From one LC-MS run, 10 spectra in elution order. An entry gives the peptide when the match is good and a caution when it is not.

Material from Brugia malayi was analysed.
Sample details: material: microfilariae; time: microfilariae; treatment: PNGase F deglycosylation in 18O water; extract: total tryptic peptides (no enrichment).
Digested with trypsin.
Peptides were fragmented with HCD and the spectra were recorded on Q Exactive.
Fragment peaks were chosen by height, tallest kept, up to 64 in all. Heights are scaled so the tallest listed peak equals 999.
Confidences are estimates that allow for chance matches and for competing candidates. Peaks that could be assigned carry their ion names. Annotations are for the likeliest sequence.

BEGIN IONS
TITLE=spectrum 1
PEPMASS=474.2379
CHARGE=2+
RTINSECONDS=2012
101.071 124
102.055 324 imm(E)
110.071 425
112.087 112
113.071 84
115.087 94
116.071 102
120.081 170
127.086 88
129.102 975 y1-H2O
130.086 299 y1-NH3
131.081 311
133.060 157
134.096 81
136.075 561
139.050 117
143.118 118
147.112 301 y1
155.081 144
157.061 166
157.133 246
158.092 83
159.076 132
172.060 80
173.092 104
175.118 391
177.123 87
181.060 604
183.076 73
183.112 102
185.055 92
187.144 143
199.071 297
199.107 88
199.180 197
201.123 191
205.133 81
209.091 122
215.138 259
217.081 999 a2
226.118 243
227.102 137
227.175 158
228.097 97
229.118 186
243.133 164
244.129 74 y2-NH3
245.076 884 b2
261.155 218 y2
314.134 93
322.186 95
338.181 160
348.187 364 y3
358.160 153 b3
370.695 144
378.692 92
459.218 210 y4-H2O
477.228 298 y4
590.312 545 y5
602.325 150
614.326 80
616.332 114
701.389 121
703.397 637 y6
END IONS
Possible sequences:
1) DELLESNK: 0.95

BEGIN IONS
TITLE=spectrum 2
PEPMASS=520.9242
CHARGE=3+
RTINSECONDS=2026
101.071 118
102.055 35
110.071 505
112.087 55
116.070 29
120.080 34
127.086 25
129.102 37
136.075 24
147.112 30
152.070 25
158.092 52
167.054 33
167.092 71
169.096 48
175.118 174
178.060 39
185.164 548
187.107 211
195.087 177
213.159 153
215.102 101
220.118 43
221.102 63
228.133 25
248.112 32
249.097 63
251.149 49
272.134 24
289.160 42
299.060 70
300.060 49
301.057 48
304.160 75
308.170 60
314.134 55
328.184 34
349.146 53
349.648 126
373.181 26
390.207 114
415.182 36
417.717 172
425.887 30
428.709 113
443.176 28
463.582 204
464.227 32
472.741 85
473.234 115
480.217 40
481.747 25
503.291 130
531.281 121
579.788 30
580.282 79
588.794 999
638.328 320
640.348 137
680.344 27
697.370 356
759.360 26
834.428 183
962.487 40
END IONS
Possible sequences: no reliable match

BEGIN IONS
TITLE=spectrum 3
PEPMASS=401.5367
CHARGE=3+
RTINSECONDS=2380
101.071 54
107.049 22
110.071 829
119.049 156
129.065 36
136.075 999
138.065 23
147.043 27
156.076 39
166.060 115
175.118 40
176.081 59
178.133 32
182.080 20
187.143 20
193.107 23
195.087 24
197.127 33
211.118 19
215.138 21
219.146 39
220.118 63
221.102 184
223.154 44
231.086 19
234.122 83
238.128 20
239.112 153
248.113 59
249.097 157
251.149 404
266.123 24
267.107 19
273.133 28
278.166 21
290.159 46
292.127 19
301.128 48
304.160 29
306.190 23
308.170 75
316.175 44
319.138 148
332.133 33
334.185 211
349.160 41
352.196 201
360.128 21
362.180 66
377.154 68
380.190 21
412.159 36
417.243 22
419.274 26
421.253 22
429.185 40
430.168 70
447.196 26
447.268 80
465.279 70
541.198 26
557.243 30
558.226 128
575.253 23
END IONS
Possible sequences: no confident match

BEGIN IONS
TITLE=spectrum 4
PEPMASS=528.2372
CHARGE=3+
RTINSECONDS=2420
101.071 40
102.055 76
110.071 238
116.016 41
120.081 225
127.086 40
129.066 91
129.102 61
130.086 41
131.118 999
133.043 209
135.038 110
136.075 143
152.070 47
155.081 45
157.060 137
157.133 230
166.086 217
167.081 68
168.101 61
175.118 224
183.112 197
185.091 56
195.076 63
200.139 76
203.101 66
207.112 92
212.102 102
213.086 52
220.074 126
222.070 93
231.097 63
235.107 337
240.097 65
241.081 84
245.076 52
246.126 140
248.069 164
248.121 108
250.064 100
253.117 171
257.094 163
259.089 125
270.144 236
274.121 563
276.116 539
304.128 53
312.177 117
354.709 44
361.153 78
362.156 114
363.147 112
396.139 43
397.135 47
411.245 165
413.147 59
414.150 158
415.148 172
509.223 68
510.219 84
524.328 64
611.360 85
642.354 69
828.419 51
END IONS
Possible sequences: no peptide assigned

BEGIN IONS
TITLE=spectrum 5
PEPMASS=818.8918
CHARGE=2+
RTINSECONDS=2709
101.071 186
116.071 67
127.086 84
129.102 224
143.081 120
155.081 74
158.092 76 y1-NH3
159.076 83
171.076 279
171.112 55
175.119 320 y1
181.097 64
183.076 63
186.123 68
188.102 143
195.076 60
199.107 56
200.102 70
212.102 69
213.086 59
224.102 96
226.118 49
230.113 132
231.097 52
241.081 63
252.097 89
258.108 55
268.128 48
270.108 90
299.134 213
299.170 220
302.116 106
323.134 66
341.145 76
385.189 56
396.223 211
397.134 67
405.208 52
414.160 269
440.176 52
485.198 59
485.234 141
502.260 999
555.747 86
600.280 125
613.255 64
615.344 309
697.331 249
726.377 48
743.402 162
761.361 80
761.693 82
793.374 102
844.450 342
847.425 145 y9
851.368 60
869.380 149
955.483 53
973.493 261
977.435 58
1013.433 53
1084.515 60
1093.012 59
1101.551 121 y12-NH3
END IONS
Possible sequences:
1) SGTGTDTGIGTGGEITGR: 0.60

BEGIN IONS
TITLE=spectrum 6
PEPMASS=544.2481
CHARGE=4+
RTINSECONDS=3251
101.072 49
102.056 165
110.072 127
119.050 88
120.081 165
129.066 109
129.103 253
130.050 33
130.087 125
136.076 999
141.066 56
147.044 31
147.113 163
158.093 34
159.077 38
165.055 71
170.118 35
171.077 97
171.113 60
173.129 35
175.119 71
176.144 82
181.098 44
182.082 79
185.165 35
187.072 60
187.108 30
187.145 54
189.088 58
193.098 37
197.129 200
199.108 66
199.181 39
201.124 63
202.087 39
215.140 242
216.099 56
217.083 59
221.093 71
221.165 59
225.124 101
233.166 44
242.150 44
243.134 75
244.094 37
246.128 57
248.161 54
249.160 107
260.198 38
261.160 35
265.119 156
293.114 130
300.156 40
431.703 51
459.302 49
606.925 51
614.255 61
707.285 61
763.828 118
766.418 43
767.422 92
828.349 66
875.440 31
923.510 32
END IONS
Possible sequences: not identified

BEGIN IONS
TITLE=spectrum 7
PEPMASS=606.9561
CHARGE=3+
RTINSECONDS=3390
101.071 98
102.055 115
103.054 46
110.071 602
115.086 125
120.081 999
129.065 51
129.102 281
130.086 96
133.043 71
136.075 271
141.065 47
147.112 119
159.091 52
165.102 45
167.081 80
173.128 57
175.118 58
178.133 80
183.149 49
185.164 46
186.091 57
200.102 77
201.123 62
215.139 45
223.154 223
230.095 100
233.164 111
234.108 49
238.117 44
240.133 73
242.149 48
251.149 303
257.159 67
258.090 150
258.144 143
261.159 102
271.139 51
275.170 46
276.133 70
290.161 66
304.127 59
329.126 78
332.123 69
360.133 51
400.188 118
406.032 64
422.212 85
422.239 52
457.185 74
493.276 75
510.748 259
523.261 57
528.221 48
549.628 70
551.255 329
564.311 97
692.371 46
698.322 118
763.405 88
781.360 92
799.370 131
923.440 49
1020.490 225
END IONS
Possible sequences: no peptide assigned

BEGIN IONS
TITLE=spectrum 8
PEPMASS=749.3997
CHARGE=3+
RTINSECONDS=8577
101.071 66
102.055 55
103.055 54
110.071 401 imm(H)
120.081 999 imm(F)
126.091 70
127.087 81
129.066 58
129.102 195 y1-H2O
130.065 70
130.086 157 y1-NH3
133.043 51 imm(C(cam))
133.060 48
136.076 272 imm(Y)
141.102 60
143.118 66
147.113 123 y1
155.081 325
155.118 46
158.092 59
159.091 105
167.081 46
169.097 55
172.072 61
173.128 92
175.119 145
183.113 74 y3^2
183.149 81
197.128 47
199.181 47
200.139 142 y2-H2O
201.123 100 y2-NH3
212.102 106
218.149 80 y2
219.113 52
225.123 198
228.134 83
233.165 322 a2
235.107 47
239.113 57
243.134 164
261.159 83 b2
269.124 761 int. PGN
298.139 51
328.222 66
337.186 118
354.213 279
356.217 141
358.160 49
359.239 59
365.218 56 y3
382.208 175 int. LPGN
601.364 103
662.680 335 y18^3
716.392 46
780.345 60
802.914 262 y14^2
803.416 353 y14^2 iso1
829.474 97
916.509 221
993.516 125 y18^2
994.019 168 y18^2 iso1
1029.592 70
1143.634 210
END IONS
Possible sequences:
1) FLPGNIPNGLC[Carbamidomethyl]THILYAFAK: 0.75

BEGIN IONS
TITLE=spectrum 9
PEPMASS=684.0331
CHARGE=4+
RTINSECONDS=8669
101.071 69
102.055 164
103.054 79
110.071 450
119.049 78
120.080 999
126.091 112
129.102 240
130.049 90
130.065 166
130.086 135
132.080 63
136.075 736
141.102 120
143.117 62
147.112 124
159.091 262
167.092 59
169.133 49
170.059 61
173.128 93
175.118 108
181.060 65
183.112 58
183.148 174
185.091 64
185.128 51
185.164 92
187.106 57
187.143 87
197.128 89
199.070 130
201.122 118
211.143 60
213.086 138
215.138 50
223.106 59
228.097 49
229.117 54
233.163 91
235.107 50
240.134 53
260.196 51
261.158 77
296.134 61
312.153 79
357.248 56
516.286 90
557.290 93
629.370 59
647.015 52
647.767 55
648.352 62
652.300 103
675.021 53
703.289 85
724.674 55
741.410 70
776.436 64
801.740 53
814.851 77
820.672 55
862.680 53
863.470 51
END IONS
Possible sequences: no confident match

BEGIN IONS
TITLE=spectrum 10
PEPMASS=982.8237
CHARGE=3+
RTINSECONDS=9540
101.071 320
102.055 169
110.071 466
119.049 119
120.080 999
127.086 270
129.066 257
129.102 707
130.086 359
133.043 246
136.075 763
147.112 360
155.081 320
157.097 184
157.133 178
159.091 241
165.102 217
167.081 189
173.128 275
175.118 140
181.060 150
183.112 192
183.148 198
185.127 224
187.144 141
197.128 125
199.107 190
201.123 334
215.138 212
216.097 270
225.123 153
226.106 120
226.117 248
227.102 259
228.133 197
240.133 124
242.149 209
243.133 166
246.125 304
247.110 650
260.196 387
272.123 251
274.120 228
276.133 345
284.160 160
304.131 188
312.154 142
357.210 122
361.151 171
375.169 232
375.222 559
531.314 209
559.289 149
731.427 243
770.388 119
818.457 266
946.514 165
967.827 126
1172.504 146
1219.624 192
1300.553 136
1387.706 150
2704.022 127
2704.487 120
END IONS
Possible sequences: unknown